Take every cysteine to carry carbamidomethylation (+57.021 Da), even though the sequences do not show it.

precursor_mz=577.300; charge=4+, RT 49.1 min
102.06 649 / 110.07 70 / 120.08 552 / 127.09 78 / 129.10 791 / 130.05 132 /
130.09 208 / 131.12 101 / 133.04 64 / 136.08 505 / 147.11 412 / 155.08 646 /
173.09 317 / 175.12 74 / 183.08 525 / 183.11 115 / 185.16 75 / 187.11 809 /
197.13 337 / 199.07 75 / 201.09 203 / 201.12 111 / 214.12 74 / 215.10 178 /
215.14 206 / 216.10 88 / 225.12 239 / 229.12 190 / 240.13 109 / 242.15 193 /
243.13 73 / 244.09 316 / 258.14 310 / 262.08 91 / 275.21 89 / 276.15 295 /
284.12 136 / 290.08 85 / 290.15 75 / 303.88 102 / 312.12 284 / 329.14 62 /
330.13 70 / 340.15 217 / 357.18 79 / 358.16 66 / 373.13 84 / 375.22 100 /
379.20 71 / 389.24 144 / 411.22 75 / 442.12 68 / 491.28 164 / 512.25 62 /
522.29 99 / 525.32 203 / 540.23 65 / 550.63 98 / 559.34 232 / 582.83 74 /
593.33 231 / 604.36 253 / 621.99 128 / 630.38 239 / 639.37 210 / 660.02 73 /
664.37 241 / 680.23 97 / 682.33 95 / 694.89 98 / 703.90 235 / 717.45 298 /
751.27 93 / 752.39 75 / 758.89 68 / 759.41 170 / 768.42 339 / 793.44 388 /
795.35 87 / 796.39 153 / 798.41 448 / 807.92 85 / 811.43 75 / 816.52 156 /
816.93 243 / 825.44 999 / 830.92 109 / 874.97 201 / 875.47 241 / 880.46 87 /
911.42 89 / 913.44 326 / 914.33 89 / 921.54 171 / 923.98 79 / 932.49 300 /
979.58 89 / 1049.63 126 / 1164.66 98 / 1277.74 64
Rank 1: EAELDVNEELDKKYAGLLEK (very high, 99%)
Modified residues: none
Monoisotopic mass: 2305.1689 Da
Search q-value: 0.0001
From protein: Platelet-activating factor acetylhydrolase IB subunit beta (PAFAH1B1, P43034)
Position in protein: 34-53
Taxon: Homo sapiens
Precursor neutral mass: 2305.171 Da
Order not shown by the fragments: E1-A2, G16-L17
Marked peaks: 102.06 a1, 129.10 y1-H2O, 130.09 y1-NH3, 136.08 imm. Y, 147.11 y1, 173.09 a2, 183.08 b2-H2O, 187.11 int. DV-CO, 201.09 b2, 201.12 int. LD-CO, 214.12 int. VN, 215.10 int. DV, 215.14 int. EL-CO, 216.10 int. NE-CO, 225.12 int. EL-H2O, 229.12 int. LD, 242.15 int. AGL, 243.13 int. EL, 244.09 int. NE, 258.14 y2-H2O, 276.15 y2, 312.12 b3-H2O, 329.14 int. DVN, 330.13 b3, 340.15 int. ELD-H2O, 358.16 int. ELD, 373.13 int. NEE, 389.24 y3, 525.32 y9++, 540.23 b5-H2O, 550.63 y14+++, 559.34 y5, 582.83 y10++, 621.99 y16+++, 630.38 y6, 639.37 y11++, 694.89 y12-H2O++, 703.90 y12++, 759.41 y13-H2O++, 768.42 y13++, 793.44 y7, 816.93 y14-NH3++, 825.44 y14++, 874.97 y15++, 875.47 y15++ iso1, 921.54 y8, 923.98 y16-NH3++, 932.49 y16++, 1049.63 y9, 1164.66 y10, 1277.74 y11

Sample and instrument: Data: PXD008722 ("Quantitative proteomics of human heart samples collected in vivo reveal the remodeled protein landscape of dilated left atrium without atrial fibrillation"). Taxon: Homo sapiens. The digesting enzyme was trypsin. Peptides were fragmented with HCD and the spectra were recorded on Q Exactive.